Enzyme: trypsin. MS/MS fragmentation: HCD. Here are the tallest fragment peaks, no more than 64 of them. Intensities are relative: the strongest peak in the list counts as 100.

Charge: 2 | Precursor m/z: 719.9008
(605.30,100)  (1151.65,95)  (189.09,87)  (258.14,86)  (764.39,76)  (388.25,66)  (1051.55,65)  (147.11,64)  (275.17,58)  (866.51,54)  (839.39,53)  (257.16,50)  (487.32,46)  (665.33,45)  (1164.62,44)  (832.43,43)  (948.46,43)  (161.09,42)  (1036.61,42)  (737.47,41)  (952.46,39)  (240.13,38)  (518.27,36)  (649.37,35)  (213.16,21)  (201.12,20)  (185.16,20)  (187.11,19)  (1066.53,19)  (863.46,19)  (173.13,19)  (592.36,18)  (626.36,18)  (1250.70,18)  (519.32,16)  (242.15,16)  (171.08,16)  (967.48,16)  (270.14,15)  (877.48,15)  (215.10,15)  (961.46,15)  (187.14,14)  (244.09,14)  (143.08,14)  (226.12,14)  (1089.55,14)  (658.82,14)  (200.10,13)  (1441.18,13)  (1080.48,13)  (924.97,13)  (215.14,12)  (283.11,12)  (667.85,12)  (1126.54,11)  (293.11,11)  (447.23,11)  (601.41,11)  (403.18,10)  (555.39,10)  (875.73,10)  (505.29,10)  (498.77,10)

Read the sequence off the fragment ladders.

The neutral mass calculated from the precursor m/z 719.9008 and charge 2+ is 1437.787 Da.

y-ion series, C-terminus onward, starting at 19.018 (water plus a proton):
y1 147.11: +128.09 = K
y2 275.17: +128.06 = Q
y3 388.25: +113.08 = L/I
y4 487.32: +99.07 = V
y6 737.47: +250.15 = a mass that would fit H + L/I
y7 866.51: +129.04 = E
y9 1036.61: +170.10 = a mass that would fit A + V, or G + L/I
y10 1151.65: +115.04 = D
y11 1250.70: +99.05 = V
Intact peptide (MH+) less the final y ion: 188.09 = a mass that would fit S + T

b series read N-terminus first; origin at a proton (1.007):
b2 189.09: +188.08 = a mass that would fit S + T
b4 403.18: +214.09 = a mass that would fit D + V
b? 839.39: +436.21 = a gap of unknown composition
b? 1051.55: +212.16 = a mass that would fit L/I + V
b? 1164.62: +113.07 = L/I
What remains between the final b ion and the whole peptide (MH+, less water)? 256.16 = a mass that would fit K + Q

From b 839.39, y 737.47 and the neutral mass: 137.06 = H
From b 839.39, y 487.32 and the neutral mass: 113.09 = L/I

These steps get as far as (188.08 Da)VD(170.10 Da)EHLVLQK, leaving the gaps open. Each L may be isoleucine.

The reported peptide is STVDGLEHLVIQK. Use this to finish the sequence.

188.08 Da is ST, whose residues add up to 188.080.
170.10 Da is GL, whose residues add up to 170.106.
Its calculated mass is 1437.783 Da, and the precursor gives 1437.787.

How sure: high
Fragment matches:
y10 1151.65
b2 189.09
y2-NH3 258.14
y3 388.25
b10 1051.55
y1 147.11
y2 275.17
y7 866.51
b8 839.39
y2-H2O 257.16
y4 487.32
b11 1164.62
a2 161.09
y9 1036.61
y6 737.47
int(LV) 213.16
int(TV) 201.12
int(LV-CO) 185.16
int(VD-CO) 187.11
int(TV-CO) 173.13
y11 1250.70
int(IQ) 242.15
b2-H2O 171.08
b3-H2O 270.14
int(VD) 215.10
b4 403.18